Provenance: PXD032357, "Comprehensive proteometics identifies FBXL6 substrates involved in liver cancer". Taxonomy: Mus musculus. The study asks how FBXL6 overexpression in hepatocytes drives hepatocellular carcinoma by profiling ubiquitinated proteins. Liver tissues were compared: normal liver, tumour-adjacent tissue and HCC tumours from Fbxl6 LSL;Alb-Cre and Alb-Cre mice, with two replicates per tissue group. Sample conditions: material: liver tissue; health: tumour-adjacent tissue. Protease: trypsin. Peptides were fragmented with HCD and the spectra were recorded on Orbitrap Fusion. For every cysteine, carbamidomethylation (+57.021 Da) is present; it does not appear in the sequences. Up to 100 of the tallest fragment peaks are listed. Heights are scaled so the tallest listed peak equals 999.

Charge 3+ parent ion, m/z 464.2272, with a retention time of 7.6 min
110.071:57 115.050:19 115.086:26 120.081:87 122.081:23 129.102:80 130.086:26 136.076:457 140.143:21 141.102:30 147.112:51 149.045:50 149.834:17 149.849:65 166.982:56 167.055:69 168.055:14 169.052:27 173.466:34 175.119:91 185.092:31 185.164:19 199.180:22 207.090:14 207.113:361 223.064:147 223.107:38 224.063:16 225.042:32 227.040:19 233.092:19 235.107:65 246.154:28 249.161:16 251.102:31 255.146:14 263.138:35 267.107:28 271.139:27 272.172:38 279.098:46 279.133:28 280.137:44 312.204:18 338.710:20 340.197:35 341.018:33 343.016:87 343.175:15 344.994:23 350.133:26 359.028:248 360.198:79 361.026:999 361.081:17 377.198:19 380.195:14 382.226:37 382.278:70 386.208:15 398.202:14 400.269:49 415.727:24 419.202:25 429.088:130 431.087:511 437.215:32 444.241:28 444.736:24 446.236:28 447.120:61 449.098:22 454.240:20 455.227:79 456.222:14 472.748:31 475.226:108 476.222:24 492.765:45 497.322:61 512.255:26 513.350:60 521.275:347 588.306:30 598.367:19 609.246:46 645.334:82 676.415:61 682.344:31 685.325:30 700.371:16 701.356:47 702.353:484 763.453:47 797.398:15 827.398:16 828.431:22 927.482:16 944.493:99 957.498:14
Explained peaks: 175.119 = y1, 246.154 = y2, 360.198 = y3, 475.226 = y4, 588.306 = y5, 645.334 = y6, 702.353 = y7, 944.493 = y8, 472.748 = y8^2+, 521.275 = y9^2+, 235.107 = b2, 350.133 = b3, 343.175 = y3-NH3, 685.325 = y7-NH3, 207.113 = a2, 454.240 = int. PK[GG]GG, 455.227 = int. DPK[GG], 136.076 = imm(Y)
Interpretation: AYDPK[GG]GGLDNAR, probability 99%
Formula: C58H91N19O21
Theoretical neutral mass: 1389.6637 Da
Share of listed intensity explained: 35%
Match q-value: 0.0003
Protein: Glutamine synthetase (Glul, P15105)
Residues: 287-298
Neutral mass: 1389.660 Da